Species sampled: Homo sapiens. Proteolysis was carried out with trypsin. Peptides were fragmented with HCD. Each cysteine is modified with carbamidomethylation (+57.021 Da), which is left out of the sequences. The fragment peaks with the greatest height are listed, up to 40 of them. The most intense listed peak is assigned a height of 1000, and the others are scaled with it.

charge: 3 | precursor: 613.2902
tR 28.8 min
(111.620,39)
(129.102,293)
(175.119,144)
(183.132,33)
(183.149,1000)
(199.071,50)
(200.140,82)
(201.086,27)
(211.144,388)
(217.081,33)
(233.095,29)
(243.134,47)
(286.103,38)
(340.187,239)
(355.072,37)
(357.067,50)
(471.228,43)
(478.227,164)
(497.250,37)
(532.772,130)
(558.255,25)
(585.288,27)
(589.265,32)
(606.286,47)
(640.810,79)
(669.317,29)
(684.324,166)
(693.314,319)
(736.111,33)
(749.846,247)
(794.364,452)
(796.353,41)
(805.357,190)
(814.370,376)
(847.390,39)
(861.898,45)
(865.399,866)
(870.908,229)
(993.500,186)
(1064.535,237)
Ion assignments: {"y1": 175.119, "y4": 478.227, "y5": 606.286, "y6": 693.314, "y7": 794.364, "y8": 865.399, "y9": 993.500, "y9^2": 497.250, "y10": 1064.535, "y10^2": 532.772, "y12^2": 640.810, "y13^2": 684.324, "y14^2": 749.846, "y15^2": 814.370, "y16^2": 870.908, "b2": 211.144, "b3": 340.187, "b4": 471.228, "b5": 558.255, "y5-NH3": 589.265, "y8-H2O": 847.390, "y15-H2O^2": 805.357, "y16-H2O^2": 861.898, "a2": 183.149, "internal SE-H2O": 199.071, "internal AK": 200.140, "internal EA": 201.086, "internal SE": 217.081, "internal LE": 243.134}
Candidate: PLEMSSEAKATSQSSER, probability 99%
Chemical formula: C73H124N22O31S; Theoretical neutral mass: 1836.8524 Da; Error: -1.9 ppm; Share of listed intensity explained: 90%; Backbone bonds with an ion: 13 of 16; From protein: StAR-related lipid transfer protein 7, mitochondrial (STARD7, Q9NQZ5); Position in protein: 340-356; Neutral mass: 1836.849 Da; Residues whose order the peaks leave open: S6-E7, S14-E16